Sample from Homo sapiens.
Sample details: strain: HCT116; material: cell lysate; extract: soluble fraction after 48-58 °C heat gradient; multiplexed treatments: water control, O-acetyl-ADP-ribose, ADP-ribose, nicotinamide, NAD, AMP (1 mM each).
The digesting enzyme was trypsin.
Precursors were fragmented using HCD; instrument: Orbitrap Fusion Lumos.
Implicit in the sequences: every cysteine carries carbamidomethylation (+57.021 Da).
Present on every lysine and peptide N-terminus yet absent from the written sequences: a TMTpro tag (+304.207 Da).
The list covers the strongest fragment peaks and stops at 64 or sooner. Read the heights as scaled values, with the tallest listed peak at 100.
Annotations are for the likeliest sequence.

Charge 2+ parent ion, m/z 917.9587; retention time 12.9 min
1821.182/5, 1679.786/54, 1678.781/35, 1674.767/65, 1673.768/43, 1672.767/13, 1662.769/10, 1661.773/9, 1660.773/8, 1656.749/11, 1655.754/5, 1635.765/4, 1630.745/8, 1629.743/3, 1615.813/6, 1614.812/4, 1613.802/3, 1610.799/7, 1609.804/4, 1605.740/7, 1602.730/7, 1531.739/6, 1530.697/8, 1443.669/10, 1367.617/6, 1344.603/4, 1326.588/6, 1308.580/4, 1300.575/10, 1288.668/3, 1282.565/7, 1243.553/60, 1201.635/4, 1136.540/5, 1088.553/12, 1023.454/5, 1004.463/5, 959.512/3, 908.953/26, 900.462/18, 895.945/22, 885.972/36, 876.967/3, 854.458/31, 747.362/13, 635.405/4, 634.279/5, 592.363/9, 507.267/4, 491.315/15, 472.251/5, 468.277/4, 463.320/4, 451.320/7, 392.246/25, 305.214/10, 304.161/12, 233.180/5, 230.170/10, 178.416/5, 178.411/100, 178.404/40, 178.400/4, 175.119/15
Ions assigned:
- 175.119: y1 +R
- 304.161: y2 +E
- 634.279: y5 +SNE
- 747.362: y6 +L
- 1004.463: y9 +GAE
- 1243.553: y11 +E(-h2o)Q
- 1344.603: y12 +T
- 1443.669: y13 +V
- 392.246: b1 +S
- 491.315: b2 +V
- 592.363: b3 +T
- 959.512: b7
- 1088.553: b8 +E
- 1201.635: b9 +L
- 1288.668: b10 +S
- 1326.588: y12-H2O
- 463.320: a2
- 908.953: p-H2O²⁺
- 305.214: whole tag
Ranking: {"SVTE(-h2o)QGAELSNEER": 0.85}
PTMs: dehydration on E4
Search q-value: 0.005
From protein: 14-3-3 protein zeta/delta (YWHAZ, P63104)
Residues: 28-41
Neutral mass: 1833.903 Da